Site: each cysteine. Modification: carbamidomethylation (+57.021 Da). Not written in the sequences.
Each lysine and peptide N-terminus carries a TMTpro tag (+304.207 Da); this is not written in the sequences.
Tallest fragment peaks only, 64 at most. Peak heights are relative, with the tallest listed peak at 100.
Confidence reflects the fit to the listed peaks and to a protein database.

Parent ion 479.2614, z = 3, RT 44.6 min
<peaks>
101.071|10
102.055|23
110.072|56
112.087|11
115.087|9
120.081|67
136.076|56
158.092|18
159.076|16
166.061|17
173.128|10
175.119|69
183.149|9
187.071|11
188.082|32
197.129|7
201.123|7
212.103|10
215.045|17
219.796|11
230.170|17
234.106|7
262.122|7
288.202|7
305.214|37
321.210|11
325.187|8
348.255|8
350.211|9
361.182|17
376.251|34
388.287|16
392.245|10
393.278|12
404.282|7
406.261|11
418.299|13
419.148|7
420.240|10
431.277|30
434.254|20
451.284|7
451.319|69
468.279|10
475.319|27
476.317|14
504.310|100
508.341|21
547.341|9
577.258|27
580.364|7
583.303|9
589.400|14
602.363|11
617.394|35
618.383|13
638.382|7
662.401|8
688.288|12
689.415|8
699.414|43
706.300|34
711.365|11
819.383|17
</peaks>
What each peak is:
y1 +R: 175.12
y3 +GE: 361.18
y5 +SE: 577.26
y6 +E: 706.30
y7 +L: 819.38
b1 +A: 376.25
b2 +Q: 504.31
b3 +I: 617.39
y1-NH3: 158.09
y6-H2O: 688.29
a1: 348.26
a2: 476.32
a3: 589.40
imm. Q: 101.07
imm. E: 102.06
imm. R-NH3: 112.09
intact tag: 305.21
Top candidate: AQILESEGER
Probability: 99%
Next best: none found
Elemental formula: C54[13C]7H103N15[15N]2O22
Mass error: -1.1 ppm
Matched intensity: 38%
Observed mass: 1434.762 Da
Order taken from the database: S6-E7, G8-E9

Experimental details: The sample analysed here came from Arabidopsis thaliana. Experimental condition: material: seedlings; medium: MS solid medium. Peptides were generated by digestion with trypsin. The mass spectrometer used was Q Exactive HF, with HCD as the fragmentation method.